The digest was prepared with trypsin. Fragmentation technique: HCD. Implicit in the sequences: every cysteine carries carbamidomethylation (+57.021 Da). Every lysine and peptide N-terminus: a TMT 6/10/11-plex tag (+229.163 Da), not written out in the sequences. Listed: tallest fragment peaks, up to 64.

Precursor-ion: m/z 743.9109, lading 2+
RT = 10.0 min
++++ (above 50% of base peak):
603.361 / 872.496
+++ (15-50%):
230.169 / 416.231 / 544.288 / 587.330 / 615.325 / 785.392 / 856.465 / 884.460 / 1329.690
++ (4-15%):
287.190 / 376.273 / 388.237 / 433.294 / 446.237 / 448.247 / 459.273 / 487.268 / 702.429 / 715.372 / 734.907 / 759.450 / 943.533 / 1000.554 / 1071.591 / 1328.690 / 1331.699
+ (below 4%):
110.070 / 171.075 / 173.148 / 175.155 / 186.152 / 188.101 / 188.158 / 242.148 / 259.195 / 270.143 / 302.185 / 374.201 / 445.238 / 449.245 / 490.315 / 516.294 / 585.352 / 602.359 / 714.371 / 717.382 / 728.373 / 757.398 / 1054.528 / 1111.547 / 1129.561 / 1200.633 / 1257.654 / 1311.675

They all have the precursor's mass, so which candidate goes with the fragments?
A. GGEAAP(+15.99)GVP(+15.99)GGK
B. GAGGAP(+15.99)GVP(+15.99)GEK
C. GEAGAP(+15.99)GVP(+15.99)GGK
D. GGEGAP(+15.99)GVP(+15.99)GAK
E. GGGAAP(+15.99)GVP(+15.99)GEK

Answer: C

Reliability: fairly confident
Identified fragments: 376.273 = y1, 433.294 = y2, 490.315 = y3, 603.361 = y4, 702.429 = y5, 759.450 = y6, 872.496 = y7, 943.533 = y8, 1000.554 = y9, 1071.591 = y10, 1200.633 = y11, 287.190 = b1, 416.231 = b2, 487.268 = b3, 544.288 = b4, 615.325 = b5, 728.373 = b6, 785.392 = b7, 884.460 = b8, 1054.528 = b10, 1111.547 = b11, 585.352 = y4-H2O, 259.195 = a1, 388.237 = a2, 459.273 = a3, 516.294 = a4, 587.330 = a5, 757.398 = a7, 856.465 = a8, 734.907 = prec-H2O^2, 171.075 = int. P(+15.99)G, 270.143 = int. P(+15.99)GV, 230.169 = cleaved tag